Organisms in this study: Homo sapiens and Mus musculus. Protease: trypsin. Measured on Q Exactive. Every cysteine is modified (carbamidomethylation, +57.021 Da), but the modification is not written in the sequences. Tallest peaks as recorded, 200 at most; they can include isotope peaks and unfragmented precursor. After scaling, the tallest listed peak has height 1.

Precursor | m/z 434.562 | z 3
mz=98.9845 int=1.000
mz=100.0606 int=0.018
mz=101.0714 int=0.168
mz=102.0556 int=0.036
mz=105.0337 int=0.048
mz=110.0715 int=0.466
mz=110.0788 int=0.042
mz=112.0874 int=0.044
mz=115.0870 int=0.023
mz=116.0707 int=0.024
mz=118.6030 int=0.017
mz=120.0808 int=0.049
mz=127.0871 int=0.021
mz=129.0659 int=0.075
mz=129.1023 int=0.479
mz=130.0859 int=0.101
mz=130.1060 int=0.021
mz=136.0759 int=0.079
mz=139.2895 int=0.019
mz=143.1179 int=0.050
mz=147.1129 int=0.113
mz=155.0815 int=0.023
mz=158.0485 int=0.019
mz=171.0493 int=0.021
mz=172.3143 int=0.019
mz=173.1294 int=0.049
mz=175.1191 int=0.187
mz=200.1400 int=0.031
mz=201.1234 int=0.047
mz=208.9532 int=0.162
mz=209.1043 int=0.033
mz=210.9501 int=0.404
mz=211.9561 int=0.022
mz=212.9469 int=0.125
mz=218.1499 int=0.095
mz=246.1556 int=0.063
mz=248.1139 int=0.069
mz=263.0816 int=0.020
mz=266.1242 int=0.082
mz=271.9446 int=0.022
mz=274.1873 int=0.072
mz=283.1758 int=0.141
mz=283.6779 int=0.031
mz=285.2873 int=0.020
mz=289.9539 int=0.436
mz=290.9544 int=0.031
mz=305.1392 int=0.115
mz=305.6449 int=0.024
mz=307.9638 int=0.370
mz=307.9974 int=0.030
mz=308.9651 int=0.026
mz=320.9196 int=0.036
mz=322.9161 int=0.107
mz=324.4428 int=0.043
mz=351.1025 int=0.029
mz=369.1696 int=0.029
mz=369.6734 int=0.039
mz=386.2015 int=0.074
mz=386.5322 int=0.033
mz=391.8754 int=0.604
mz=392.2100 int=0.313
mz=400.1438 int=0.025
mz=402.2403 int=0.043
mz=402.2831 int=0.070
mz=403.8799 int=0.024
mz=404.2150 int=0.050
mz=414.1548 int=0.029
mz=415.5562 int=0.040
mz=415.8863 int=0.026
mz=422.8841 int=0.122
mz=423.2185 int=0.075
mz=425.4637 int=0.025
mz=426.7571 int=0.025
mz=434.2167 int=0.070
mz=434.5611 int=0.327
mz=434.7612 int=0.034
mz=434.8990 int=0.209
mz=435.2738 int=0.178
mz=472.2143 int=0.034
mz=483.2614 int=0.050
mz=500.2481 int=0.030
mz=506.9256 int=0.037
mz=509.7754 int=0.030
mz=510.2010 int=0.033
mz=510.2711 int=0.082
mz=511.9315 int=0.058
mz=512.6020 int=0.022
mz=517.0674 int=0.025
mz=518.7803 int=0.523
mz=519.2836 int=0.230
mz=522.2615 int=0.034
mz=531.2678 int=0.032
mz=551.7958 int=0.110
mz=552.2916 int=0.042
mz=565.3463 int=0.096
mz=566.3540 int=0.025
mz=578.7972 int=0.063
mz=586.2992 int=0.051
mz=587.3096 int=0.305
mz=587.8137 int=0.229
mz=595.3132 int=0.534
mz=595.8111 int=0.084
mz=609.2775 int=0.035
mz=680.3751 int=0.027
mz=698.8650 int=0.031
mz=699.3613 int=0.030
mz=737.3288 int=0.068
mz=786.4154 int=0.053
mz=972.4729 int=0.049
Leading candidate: GAHAREDYKVR (0.99)
Modifications: none | Elemental formula: C55H88N20O17 | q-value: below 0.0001
Annotation: 101.0714 [a2]; 102.0556 [Imm-E]; 110.0715 [Imm-H]; 112.0874 [Imm-R-NH3]; 129.0659 [b2]; 136.0759 [Imm-Y]; 175.1191 [y1]; 248.1139 [b3-H2O]; 266.1242 [b3]; 274.1873 [y2]; 283.1758 [y4(2+)]; 283.6779 [y4(2+) 13C]; 369.1696 [b7(2+)]; 391.8754 [y9(3+)]; 392.2100 [y9(3+) 13C]; 402.2831 [y3]; 415.5562 [y10(3+)]; 434.5611 [prec(3+)]; 434.8990 [prec(3+) 13C]; 472.2143 [int. ARED]; 483.2614 [y7(2+)]; 509.7754 [y8-H2O(2+)]; 510.2711 [y8-NH3(2+)]; 518.7803 [y8(2+)]; 519.2836 [y8(2+) 13C]; 565.3463 [y4]; 566.3540 [y4 13C]; 578.7972 [y9-NH3(2+)]; 587.3096 [y9(2+)]; 587.8137 [y9(2+) 13C]; 680.3751 [y5]; 737.3288 [b7]